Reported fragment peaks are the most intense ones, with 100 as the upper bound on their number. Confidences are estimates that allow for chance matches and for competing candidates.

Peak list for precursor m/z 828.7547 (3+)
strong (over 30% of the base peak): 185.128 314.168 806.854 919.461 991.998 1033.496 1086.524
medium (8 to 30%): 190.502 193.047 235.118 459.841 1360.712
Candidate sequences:
- LAESTPHFELVGAVDHTYNQKK (prob. 60%)
- none of these (prob. 40%)
Precursor neutral mass: 2483.242 Da
Matched peaks: b2 = 185.13; internal PH = 235.12; b3 = 314.17; y17^2 = 992.00; y8 = 1033.50

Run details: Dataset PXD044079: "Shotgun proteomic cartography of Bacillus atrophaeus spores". Sample source (organism): Bacillus atrophaeus ATCC 9372. Conditions of this sample: strain: ATCC 9372; material: spores; extract: SDS-PAGE single band, trypsin digest. The digestion used trypsin. Instrument for these spectra: Q Exactive HF.